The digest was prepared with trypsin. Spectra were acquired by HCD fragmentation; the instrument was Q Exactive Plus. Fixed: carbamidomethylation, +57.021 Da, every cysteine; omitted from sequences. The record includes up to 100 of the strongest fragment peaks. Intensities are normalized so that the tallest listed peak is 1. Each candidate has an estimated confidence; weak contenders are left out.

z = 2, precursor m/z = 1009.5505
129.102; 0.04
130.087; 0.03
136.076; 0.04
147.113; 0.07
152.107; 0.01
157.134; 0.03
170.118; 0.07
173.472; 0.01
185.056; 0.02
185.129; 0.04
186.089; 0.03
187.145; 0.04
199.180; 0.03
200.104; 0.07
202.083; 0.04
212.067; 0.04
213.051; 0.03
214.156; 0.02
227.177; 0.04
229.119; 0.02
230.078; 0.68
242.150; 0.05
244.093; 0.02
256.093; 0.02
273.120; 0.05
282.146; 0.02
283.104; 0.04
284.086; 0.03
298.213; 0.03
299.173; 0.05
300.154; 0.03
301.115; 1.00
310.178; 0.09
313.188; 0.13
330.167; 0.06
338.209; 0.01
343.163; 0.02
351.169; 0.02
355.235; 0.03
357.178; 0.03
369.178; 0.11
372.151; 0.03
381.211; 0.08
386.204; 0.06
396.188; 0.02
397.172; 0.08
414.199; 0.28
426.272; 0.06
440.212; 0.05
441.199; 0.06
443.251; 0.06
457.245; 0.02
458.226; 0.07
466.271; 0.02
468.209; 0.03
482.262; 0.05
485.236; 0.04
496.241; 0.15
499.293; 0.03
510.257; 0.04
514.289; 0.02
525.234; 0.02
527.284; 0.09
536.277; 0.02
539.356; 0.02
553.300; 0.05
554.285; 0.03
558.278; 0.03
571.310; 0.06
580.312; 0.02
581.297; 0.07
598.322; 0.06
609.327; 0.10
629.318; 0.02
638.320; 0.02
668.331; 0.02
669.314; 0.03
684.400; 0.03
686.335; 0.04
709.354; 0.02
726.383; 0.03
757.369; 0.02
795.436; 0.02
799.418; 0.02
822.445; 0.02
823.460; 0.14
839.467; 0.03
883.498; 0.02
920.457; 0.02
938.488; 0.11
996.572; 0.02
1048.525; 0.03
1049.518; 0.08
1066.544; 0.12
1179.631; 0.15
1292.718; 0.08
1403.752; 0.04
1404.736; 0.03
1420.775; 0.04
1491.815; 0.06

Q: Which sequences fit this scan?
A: DNALLAQLIQDK[hydroxyisobutyryl]LDAYK, 90%

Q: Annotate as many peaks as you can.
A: 129.102 y1-H2O | 130.087 y1-NH3 | 136.076 imm Y | 147.113 y1 | 157.134 internal AL-CO | 185.129 internal AL | 186.089 internal NA | 199.180 internal LL-CO | 200.104 internal AQ | 202.083 a2 | 212.067 b2-H2O | 213.051 b2-NH3 | 214.156 internal QL-CO | 227.177 internal LL | 229.119 internal LD | 230.078 b2 | 242.150 internal QL | 244.093 internal QD | 273.120 a3 | 283.104 b3-H2O | 284.086 b3-NH3 | 298.213 internal ALL | 299.173 internal NAL | 300.154 internal LDA | 301.115 b3 | 310.178 y2 | 313.188 internal LAQ | 330.167 internal DK[hydroxyisobutyryl] | 355.235 internal QLI | 357.178 internal IQD | 381.211 y3 | 386.204 a4 | 396.188 b4-H2O | 397.172 b4-NH3 | 414.199 b4 | 426.272 internal LLAQ | 443.251 internal DK[hydroxyisobutyryl]L | 458.226 internal QDK[hydroxyisobutyryl] | 496.241 y4 | 499.293 a5 | 510.257 b5-NH3 | 514.289 internal K[hydroxyisobutyryl]LDA | 527.284 b5 | 558.278 internal DK[hydroxyisobutyryl]LD | 571.310 internal IQDK[hydroxyisobutyryl] | 580.312 b6-H2O | 581.297 b6-NH3 | 598.322 b6 | 609.327 y5 | 709.354 b7-NH3 | 726.383 b7 | 822.445 b8-NH3 | 823.460 y6 | 839.467 b8 | 938.488 y7 | 1049.518 y8-NH3 | 1066.544 y8 | 1179.631 y9 | 1292.718 y10 | 1403.752 y11-NH3 | 1420.775 y11 | 1491.815 y12

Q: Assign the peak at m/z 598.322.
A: m/z 598.322 is labelled b6, which refers to the first 6 residues (DNALLA), charge 1+.

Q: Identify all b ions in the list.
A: b2, b3, b4, b5, b6, b7 and b8.

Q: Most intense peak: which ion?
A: For m/z 301.115, the assignment is b3: the first 3 residues (DNA), charge 1+.